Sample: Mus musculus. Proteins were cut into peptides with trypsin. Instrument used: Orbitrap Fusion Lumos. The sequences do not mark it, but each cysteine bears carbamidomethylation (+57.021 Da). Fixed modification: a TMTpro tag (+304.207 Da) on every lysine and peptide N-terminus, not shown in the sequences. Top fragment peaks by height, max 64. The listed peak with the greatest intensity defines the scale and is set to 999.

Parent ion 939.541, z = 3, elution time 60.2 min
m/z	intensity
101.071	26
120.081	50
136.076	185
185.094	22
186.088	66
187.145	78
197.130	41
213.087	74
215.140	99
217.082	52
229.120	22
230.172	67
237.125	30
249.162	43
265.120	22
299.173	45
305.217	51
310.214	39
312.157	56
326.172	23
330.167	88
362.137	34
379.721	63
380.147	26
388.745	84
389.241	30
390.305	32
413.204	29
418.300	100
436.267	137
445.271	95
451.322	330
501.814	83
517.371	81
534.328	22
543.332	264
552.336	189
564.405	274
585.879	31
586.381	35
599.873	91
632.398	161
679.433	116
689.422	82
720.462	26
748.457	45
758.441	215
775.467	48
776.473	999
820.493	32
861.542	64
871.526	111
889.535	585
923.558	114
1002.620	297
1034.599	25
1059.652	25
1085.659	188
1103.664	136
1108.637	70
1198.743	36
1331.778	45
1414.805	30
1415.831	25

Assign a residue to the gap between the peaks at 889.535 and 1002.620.
The spacing of 113.085 matches leucine or isoleucine (L/I), whose residue mass is 113.084.

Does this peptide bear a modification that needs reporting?
Modifications to report: none.

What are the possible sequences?
LVDGSLLTLDTYLGQFPDIK [99%]

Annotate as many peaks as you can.
y1	451.322
y2	564.405
y3	679.433
y4^2	388.745
y5	923.558
y7	1108.637
b1	418.300
b2	517.371
b3	632.398
b4	689.422
b6	889.535
b7	1002.620
b8	1103.664
b10	1331.778
y6-NH3	1034.599
b5-H2O	758.441
b6-H2O	871.526
b8-H2O	1085.659
b9-H2O	1198.743
b11-H2O	1414.805
a1	390.305
a6	861.542
PD-CO internal	185.094
GQ internal	186.088
LT-CO internal	187.145
LT-H2O internal	197.130
PD internal	213.087
LT internal	215.140
DT internal	217.082
LD internal	229.120
TY-CO internal	237.125
TY internal	265.120
LGQ internal	299.173
TLD-H2O internal	312.157
PDI internal	326.172
TLD internal	330.167
DTY-H2O internal	362.137
DTY internal	380.147
imm(Q)	101.071
imm(F)	120.081
imm(Y)	136.076
tag ion	305.217

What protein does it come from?
Amphiphysin (Amph, Q7TQF7), residues 113 to 132 (shared; other genes: 1).